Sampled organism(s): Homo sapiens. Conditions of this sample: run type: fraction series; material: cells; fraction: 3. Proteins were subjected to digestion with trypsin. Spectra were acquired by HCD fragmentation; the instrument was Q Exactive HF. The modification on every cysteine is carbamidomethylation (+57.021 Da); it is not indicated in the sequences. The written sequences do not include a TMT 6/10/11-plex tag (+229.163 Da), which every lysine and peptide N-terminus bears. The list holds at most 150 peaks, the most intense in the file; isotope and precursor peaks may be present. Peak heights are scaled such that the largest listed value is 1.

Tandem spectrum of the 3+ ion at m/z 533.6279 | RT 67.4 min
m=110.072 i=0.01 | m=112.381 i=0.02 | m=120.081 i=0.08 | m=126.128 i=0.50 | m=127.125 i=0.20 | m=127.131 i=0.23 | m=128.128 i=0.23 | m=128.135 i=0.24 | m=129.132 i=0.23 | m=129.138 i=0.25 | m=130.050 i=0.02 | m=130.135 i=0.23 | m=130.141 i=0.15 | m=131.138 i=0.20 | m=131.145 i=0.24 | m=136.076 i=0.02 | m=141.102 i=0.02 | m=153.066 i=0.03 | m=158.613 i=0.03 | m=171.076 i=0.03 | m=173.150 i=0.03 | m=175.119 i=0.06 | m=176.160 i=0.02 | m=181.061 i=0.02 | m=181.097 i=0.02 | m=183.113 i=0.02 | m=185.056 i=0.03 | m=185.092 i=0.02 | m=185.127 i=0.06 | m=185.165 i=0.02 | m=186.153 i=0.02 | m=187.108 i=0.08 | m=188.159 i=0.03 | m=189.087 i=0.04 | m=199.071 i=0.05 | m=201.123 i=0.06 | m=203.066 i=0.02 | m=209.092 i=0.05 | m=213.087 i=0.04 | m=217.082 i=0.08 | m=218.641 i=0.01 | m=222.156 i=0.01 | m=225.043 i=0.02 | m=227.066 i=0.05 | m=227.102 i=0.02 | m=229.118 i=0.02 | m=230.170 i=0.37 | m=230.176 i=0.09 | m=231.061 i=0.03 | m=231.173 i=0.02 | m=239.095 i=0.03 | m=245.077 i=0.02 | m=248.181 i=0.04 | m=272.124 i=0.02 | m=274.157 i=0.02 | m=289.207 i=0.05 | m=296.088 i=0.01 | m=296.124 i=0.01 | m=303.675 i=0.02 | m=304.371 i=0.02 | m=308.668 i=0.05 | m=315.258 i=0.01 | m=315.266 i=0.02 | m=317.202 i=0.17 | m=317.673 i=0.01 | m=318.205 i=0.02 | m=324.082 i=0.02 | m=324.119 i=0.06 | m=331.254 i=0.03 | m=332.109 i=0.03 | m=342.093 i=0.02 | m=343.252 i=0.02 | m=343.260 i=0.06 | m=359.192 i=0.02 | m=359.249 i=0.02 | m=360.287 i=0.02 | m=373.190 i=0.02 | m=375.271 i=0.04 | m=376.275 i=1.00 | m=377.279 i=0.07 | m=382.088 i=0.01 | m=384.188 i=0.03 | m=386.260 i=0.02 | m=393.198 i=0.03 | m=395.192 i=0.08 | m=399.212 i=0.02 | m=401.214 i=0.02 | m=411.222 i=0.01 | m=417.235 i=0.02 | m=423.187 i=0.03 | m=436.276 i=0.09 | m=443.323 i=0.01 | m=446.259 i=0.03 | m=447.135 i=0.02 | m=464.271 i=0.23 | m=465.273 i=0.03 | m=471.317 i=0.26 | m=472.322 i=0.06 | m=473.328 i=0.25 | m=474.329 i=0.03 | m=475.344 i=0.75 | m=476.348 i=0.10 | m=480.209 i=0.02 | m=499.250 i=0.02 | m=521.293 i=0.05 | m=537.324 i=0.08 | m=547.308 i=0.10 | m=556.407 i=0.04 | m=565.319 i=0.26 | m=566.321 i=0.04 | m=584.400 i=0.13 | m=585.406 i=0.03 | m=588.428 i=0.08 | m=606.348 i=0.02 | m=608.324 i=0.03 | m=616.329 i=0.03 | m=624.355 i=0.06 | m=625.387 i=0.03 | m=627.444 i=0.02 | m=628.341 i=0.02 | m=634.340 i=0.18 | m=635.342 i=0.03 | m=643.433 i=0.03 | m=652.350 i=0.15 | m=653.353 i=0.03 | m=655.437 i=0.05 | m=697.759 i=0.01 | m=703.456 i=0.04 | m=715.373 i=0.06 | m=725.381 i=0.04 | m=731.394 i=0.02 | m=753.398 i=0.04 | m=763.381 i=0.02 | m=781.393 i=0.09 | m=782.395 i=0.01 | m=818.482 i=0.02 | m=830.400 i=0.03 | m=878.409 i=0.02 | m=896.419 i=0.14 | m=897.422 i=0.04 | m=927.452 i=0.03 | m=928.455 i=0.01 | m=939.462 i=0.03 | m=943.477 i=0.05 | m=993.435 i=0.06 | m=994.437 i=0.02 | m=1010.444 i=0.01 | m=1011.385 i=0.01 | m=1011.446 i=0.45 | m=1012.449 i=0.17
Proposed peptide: SFTSEDDLVK (99%)
Modifications: only the fixed ones
Elemental formula: C65[13C]8H117N13[15N]2O24
Bond coverage: 9 of 9
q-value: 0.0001
Protein match: AP-3 complex subunit beta-1 (AP3B1, O00203)
Location: 524-533
Neutral mass: 1597.862 Da
Labelled peaks:
376.275,y1+
475.344,y2+
588.428,y3+
703.456,y4+
818.482,y5+
317.202,b1+
464.271,b2+
565.319,b3+
652.350,b4+
781.393,b5+
896.419,b6+
1011.446,b7+
359.249,y1-NH3+
446.259,b2-H2O+
547.308,b3-H2O+
634.340,b4-H2O+
763.381,b5-H2O+
878.409,b6-H2O+
993.435,b7-H2O+
289.207,a1+
436.276,a2+
537.324,a3+
624.355,a4+
753.398,a5+
171.076,int. TS-H2O
189.087,int. TS
199.071,int. SE-H2O
201.123,int. DL-CO
203.066,int. DD-CO
217.082,int. SE
227.066,int. ED-H2O
229.118,int. DL
231.061,int. DD
245.077,int. ED
332.109,int. SED
447.135,int. SEDD
120.081,imm F
230.170,cleaved tag
126.128,tag reporter
127.125,tag reporter
127.131,tag reporter
128.128,tag reporter
128.135,tag reporter
129.132,tag reporter
129.138,tag reporter
130.135,tag reporter
130.141,tag reporter
131.138,tag reporter
131.145,tag reporter
231.173,cleaved tag isotope
318.205,b1+ isotope
377.279,y1+ isotope
465.273,b2+ isotope
476.348,y2+ isotope
566.321,b3+ isotope
635.342,b4-H2O+ isotope
653.353,b4+ isotope
782.395,b5+ isotope
897.422,b6+ isotope
994.437,b7-H2O+ isotope
1012.449,b7+ isotope